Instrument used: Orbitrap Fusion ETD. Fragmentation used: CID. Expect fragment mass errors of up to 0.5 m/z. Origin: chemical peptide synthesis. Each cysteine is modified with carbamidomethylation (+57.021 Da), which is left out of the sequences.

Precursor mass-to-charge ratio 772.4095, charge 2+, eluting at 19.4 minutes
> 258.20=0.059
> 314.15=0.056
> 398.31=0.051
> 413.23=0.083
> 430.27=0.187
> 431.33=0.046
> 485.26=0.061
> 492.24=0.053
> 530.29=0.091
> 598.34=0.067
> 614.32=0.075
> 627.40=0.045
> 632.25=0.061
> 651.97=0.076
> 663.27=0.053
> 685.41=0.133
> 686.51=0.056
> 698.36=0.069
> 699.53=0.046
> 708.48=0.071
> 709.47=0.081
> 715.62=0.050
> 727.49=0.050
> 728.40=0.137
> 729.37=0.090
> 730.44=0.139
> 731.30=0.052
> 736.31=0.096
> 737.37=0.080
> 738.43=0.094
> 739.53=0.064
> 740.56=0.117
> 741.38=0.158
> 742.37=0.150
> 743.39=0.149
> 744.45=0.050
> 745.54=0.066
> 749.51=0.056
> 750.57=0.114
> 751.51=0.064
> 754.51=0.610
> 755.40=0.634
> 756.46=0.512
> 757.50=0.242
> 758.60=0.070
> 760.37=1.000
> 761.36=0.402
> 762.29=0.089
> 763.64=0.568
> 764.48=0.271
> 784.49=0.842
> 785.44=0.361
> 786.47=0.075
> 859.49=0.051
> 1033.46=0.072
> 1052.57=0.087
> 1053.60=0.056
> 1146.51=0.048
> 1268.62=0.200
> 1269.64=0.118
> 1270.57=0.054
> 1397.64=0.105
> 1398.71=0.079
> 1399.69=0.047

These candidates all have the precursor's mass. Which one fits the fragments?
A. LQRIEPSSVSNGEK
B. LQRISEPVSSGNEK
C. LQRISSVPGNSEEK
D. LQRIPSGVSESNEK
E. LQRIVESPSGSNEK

C, i.e. LQRISSVPGNSEEK. Matches (b and y ions) = 10 for A, 11 for B, 17 for C, 8 for D and 9 for E.

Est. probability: 99%
Peak assignments:
mz,ion
492.24,y4
663.27,y6
760.37,y7
859.49,y8
430.27,y8++
1033.46,y10
1146.51,y11
651.97,y12++
398.31,b3
598.34,b5
685.41,b6
784.49,b7
1052.57,b10
1268.62,b12
1397.64,b13
258.20,y2-H2O
763.64,prec-H2O++
686.51,b6 iso1
761.36,y7 iso1
785.44,b7 iso1
1053.60,b10 iso1
1269.64,b12 iso1
1398.71,b13 iso1